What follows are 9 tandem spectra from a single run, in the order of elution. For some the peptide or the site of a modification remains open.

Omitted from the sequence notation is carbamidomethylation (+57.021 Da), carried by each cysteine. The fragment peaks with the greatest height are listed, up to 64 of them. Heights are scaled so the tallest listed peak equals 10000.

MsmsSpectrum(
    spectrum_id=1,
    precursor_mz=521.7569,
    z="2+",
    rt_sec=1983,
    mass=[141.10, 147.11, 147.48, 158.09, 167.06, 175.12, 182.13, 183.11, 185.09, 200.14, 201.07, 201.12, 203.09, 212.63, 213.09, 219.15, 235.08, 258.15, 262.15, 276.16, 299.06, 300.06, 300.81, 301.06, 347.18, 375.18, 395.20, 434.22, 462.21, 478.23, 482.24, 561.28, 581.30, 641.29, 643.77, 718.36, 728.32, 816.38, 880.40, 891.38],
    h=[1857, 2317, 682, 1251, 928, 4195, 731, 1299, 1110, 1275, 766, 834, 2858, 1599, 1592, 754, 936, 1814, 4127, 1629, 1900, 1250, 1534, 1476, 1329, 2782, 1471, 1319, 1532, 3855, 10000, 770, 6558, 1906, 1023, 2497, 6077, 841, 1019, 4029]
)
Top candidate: no reliable match

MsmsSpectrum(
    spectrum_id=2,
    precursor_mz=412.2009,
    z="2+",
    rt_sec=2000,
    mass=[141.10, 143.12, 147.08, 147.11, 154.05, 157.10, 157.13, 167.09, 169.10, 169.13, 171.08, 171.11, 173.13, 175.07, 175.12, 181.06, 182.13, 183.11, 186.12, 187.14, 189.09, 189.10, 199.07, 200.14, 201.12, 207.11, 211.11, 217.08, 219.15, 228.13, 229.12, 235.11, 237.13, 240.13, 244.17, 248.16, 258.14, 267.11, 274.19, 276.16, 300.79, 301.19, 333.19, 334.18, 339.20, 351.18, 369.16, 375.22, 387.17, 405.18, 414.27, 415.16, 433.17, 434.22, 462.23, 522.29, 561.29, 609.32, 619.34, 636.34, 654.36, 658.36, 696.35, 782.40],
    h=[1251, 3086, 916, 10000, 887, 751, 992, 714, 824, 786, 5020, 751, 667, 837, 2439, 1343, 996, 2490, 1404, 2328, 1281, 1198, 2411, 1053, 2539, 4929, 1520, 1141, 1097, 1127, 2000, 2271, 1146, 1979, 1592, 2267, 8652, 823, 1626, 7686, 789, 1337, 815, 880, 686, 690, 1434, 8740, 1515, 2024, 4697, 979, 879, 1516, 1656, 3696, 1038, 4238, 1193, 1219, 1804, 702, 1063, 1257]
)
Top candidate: unassigned

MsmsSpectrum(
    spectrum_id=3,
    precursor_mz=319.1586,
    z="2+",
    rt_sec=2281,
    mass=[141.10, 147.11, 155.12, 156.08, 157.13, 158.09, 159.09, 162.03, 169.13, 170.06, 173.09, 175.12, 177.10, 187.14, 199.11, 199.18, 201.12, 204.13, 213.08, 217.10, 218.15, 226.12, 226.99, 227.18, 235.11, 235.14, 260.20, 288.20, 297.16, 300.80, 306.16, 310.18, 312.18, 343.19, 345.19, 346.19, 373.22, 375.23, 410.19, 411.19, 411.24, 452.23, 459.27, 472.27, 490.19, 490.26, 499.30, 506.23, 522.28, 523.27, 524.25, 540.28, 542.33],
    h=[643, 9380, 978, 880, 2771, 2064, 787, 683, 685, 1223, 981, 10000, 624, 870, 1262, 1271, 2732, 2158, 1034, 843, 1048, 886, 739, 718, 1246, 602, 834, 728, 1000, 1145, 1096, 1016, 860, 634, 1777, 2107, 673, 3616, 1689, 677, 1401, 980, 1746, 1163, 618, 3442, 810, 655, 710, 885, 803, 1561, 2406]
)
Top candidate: no confident match

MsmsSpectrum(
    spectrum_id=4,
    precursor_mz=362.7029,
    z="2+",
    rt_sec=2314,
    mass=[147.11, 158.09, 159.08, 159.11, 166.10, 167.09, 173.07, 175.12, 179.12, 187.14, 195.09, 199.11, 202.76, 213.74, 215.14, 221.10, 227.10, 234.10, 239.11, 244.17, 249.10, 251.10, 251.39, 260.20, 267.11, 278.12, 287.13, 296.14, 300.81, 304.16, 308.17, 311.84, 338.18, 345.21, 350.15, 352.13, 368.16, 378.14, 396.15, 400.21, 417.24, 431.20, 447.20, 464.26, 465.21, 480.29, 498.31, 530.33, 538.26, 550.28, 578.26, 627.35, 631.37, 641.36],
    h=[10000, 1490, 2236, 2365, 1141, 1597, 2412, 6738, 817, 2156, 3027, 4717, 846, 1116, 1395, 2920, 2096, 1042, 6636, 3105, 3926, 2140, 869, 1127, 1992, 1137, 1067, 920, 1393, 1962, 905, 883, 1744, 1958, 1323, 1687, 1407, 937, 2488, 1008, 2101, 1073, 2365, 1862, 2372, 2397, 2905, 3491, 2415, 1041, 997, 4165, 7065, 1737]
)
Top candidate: none found

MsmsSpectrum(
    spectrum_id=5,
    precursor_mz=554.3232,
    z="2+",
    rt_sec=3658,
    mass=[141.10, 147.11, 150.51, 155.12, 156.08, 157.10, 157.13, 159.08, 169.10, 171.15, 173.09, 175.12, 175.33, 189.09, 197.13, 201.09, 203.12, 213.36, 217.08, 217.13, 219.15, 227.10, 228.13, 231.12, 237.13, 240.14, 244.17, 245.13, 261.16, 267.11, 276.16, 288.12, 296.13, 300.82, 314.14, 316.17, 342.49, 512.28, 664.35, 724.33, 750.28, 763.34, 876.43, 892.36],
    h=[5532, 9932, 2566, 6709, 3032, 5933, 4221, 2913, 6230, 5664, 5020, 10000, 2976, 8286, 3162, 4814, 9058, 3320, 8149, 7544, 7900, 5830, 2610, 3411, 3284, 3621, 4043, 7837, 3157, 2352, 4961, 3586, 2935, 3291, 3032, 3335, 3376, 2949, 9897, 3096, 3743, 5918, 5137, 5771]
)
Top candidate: unassigned

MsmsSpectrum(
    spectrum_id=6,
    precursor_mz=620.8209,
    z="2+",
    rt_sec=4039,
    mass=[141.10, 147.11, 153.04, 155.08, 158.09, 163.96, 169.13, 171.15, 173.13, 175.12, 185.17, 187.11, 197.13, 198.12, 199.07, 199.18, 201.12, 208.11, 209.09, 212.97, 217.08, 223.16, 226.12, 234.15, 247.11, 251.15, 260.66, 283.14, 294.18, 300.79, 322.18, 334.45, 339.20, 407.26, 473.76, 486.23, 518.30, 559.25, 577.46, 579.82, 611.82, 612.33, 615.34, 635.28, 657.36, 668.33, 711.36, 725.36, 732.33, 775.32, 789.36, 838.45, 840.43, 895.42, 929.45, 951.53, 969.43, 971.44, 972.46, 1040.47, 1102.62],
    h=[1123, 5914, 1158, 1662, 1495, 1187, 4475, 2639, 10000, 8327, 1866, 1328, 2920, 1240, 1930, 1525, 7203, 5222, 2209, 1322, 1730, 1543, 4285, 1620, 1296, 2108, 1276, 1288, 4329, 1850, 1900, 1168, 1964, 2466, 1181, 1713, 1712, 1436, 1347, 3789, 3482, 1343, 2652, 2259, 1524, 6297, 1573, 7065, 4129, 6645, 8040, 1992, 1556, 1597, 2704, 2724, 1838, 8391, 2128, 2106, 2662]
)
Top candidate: QPLLGPPESM[Oxidation]R - fairly high, 90%
Peak assignments: 158.09: y1-NH3, 175.12: y1, 198.12: a2, 208.11: b2-H2O, 209.09: b2-NH3, 226.12: b2, 322.18: b3-NH3, 339.20: b3, 611.82: prec-H2O++, 635.28: y5, 668.33: y6-CH4SO, 725.36: y7-CH4SO, 732.33: y6, 789.36: y7, 838.45: y8-CH4SO, 951.53: y9-CH4SO

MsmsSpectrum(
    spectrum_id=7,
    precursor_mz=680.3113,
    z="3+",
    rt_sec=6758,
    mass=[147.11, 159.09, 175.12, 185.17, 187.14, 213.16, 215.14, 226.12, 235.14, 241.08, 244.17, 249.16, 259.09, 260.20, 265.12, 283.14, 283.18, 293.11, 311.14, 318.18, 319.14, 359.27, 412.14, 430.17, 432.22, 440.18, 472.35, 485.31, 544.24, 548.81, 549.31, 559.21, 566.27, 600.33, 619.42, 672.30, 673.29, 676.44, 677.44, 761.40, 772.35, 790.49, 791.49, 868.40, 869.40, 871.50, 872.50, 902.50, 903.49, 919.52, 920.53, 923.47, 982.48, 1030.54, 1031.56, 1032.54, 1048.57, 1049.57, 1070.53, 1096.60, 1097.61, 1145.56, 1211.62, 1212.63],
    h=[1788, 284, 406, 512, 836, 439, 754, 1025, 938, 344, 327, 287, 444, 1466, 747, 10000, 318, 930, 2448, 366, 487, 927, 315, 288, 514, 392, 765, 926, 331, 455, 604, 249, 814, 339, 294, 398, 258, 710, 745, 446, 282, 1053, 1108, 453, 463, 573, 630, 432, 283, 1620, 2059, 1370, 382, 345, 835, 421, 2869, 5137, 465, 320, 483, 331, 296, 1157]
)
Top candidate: no peptide assigned

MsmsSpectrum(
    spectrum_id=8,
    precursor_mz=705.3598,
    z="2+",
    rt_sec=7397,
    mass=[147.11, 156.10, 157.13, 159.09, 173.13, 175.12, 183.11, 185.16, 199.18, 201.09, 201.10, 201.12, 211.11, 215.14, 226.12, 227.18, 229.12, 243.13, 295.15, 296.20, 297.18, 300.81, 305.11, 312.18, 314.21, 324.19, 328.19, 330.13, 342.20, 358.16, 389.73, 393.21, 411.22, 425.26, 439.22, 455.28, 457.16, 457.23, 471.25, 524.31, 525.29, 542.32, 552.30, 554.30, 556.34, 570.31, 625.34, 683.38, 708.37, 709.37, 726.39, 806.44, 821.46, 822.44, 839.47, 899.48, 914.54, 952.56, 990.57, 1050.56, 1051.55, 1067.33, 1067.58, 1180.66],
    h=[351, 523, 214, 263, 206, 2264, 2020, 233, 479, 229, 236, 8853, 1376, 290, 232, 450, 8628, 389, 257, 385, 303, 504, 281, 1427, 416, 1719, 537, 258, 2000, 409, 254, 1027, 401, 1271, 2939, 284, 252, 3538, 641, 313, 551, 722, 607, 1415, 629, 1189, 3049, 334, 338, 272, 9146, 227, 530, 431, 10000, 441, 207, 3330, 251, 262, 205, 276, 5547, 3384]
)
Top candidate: not identified
A peptide near this m/z would explain some peaks: EVLDILTAELHR/2 at m/z 704.89, with 175.12: y1, 229.12: b2, 312.18: y2, 342.20: b3, 425.26: y3, 457.23: b4, 554.30: y4, 570.31: b5, 625.34: y5, 726.39: y6, 839.47: y7, 952.56: y8, 1067.58: y9, 1180.66: y10

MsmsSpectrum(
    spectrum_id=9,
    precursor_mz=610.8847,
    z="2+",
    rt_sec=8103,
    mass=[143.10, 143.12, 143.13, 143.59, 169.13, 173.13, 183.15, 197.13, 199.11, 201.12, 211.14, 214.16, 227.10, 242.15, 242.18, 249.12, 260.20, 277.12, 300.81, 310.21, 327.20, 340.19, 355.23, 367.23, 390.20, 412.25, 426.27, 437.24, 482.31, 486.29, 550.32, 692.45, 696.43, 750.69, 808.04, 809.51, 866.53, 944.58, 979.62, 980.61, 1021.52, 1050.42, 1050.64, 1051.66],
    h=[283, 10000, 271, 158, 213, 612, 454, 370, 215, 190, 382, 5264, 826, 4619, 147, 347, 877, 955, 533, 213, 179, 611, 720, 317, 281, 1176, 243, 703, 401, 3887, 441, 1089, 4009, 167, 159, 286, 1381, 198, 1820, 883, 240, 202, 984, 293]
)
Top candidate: unknown

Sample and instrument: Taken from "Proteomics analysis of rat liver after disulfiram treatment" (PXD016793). The analysed material came from Rattus norvegicus. Experimental condition: strain: Sprague-Dawley; material: liver; treatment: none (standard diet alone); dose: 0 mg/kg body weight; medium: standard diet; time: 12 weeks. The enzyme used for digestion was trypsin. Instrument: Q Exactive, HCD.